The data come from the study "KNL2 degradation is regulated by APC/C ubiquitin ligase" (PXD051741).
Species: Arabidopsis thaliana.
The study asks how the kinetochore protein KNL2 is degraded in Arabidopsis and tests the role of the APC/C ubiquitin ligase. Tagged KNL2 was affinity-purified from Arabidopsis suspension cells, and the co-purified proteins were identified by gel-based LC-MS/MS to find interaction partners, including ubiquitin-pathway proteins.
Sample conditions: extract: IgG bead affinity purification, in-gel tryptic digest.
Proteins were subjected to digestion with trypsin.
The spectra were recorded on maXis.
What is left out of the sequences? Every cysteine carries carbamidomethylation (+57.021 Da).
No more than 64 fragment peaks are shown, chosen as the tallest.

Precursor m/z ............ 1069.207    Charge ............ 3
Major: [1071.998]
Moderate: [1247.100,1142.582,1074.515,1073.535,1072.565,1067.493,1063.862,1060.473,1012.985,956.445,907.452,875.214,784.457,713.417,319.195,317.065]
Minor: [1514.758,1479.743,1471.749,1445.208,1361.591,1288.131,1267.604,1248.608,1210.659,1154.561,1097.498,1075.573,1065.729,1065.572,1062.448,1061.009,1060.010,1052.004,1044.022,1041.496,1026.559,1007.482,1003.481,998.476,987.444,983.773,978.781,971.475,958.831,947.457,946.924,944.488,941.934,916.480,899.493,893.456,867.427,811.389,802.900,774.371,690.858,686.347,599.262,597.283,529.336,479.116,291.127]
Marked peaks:
319.195: y3 +ATK
529.336: y5 +PL
713.417: y7 +PS
784.457: y8 +A
1026.559: y10 +QN
1210.659: y12 +IA
1471.749: y14 +CT
811.389: b16 2+
998.476: b19 2+ +LCT
1154.561: b22 2+ +IAQ
1247.100: b24 2+ +NA
1479.743: b29 2+
Interpretation: LSPSNSLEVHANAAETLCTIAQNAPSPLATK, probable, 90%
Calculated mass: 3204.6085 Da | Bonds covered: 10 of 30 | Order taken from the database: L1-T16, C18-T19, I20-A21, P25-S26, P27-L28, T30-K31